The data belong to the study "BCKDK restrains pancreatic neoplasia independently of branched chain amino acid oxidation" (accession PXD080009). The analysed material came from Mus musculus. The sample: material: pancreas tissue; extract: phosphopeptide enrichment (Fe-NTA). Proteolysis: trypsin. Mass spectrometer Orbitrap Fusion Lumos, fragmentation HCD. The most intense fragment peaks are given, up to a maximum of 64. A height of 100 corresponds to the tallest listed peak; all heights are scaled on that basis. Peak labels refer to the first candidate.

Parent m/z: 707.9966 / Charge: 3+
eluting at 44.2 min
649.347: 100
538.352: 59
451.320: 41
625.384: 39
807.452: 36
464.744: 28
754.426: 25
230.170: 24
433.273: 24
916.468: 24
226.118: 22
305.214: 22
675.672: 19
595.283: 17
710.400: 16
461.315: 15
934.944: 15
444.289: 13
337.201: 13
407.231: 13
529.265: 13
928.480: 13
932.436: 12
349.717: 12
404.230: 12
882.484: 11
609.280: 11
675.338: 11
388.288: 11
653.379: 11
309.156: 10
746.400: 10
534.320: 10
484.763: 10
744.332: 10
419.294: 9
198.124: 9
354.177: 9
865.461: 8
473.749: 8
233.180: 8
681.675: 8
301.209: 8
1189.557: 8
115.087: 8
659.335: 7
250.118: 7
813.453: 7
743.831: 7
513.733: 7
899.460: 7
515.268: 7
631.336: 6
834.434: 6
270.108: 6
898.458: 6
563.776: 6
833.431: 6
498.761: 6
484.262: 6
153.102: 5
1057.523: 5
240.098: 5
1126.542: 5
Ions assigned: y2 (538.352), y1 (451.320), y5 (807.452), b6-H3PO4 2+ (464.744), whole tag (305.214), prec-H3PO4 3+ iso1 (675.672), y4 (710.400), b1 (461.315), b5-H3PO4 2+ (407.231), b7-H3PO4 2+ (529.265), b6-H3PO4 (928.480), b4-H3PO4 2+ (349.717), y5 2+ (404.230), b8-H3PO4 2+ (609.280), prec-H3PO4 3+ (675.338), y3 (653.379), b11-H3PO4 2+ iso1 (744.332), b5-H3PO4 (813.453), b11-H3PO4 2+ (743.831), b6 2+ (513.733), int(PGD) (270.108), b7-H3PO4 (1057.523)
Peptide call: (tmtpro)-RPAS(ph)DDEC(cam)PGDSK(tmtpro)
Estimated confidence: near certain
Mods: a TMTpro tag on the N-terminus, phosphorylation on S4, carbamidomethylation on C8 and a TMTpro tag on K13; Molecular formula: C71[13C]14H139N20[15N]4O34PS; Mass error: -0.7 ppm; Bond coverage: 7 of 12; Protein: E3 ubiquitin-protein ligase UHRF2 (Uhrf2, Q7TMI3); Observed mass: 2120.968 Da; Order not shown by the fragments: P2-D6, E7-C8